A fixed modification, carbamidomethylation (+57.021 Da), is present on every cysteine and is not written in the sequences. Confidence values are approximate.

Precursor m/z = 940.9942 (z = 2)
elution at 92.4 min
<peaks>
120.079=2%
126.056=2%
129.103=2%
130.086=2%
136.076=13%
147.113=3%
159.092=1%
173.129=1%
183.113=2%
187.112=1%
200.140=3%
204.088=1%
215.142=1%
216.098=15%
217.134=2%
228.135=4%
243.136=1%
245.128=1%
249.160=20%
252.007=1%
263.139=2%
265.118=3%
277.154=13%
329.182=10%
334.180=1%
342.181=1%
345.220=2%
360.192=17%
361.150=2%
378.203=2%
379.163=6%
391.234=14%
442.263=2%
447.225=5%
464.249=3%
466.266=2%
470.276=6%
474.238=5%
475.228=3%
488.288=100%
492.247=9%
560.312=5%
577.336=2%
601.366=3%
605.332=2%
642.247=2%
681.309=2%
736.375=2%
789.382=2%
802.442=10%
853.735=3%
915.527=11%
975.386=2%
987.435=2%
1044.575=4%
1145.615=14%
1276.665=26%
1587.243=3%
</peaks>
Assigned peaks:
y1 +K: 147.113
y3 +PF: 391.234
y4 +P: 488.288
y5 +L: 601.366
y7 +SN: 802.442
y8 +I: 915.527
y9 +E: 1044.575
y10 +T: 1145.615
y11 +M: 1276.665
b2 +IY: 277.154
b3 +T: 378.203
b4 +N: 492.247
b5 +I: 605.332
b6 +M: 736.375
y1-H2O: 129.103
y1-NH3: 130.086
y4-H2O: 470.276
b3-H2O: 360.192
b4-H2O: 474.238
a2: 249.160
a4: 464.249
a5: 577.336
internal-NI-CO: 200.140
internal-EI-CO: 215.142
internal-TN: 216.098
internal-PF-CO: 217.134
internal-NI: 228.135
internal-EI: 243.136
internal-PF: 245.128
internal-YT: 265.118
internal-TNI: 329.182
internal-PPF: 342.181
internal-YTN-H2O: 361.150
internal-YTN: 379.163
Imm-F: 120.079
Imm-Y: 136.076
Putative IDs:
1. IYTNIMTEISNLPPFK 99%
Mods: none; Monoisotopic mass: 1879.9754 Da; Error: -0.8 ppm; Bonds covered: 12 of 15; Organism: Plasmodium falciparum; Precursor neutral mass: 1879.974 Da

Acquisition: Source organism: Plasmodium falciparum 3D7. Sample details: strain: 3D7; material: schizont-stage parasites (saponin-lysed infected erythrocytes); treatment: vehicle (DMSO); time: 11 hours labelling, 34 to 45 hours post-invasion; medium: RPMI 1640 with Albumax II; extract: YnMyr-labelled proteins, neutravidin enriched. enzyme=trypsin. Tandem mass spectra were obtained on Q Exactive.